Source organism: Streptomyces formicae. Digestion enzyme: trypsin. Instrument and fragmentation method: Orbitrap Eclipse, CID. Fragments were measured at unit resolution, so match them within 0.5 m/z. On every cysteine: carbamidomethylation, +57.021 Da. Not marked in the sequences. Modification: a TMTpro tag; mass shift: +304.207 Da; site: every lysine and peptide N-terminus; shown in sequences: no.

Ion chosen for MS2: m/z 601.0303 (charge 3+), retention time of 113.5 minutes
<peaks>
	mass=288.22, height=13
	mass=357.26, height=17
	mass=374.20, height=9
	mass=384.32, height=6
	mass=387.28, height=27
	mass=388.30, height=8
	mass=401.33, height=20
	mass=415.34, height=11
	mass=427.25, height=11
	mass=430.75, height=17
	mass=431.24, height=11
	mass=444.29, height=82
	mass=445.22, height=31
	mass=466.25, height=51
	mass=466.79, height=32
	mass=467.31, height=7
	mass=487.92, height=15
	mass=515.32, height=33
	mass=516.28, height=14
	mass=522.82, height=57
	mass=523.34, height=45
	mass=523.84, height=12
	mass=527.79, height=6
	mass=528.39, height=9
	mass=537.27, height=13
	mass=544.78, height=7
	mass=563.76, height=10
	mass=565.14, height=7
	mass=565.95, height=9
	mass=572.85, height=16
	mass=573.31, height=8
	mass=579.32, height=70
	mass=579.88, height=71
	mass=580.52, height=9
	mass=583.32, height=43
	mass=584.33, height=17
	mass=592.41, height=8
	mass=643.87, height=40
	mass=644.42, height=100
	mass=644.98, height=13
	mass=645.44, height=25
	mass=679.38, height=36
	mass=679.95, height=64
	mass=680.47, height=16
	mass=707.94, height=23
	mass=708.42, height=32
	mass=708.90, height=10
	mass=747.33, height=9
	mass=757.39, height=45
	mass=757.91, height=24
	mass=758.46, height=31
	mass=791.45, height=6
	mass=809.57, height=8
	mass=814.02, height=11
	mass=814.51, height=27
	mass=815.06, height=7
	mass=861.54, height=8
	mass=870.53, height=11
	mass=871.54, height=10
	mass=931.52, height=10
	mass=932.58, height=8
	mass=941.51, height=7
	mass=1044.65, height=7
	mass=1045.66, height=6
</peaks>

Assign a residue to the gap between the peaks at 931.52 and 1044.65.
A gap of 113.13 fits leucine or isoleucine (L/I), residue mass 113.08.

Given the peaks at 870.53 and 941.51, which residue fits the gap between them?
The spacing of 70.98 matches alanine (A), whose residue mass is 71.04.

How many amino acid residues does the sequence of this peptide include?
14 residues long.

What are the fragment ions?
288.22 y2 +LR, 387.28 y3 +V, 444.29 y4 +G, 515.32 y5 +A, 644.42 y6 +E, 870.53 y8 +LI, 941.51 y9 +A, 527.79 y10++ +I, 747.33 b4, 931.52 b6 +IA, 1044.65 b7 +L, 522.82 b7++, 579.32 b8++ +I, 643.87 b9++ +E, 679.38 b10++ +A, 707.94 b11++ +G, 757.91 b12++ +V, 814.02 b13++ +L, 388.30 y3 isotope, 445.22 y4 isotope, 516.28 y5 isotope

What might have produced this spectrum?
  IEEAIALIEAGVLR, 0.99

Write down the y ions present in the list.
y2, y3, y4, y5, y6, y8, y9 and y10.

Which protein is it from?
Nitrogen regulatory protein P-II (KY5_6722, A0A291QIW5), residues 495 to 508.

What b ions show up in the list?
b4, b6, b7, b8, b9, b10, b11, b12 and b13.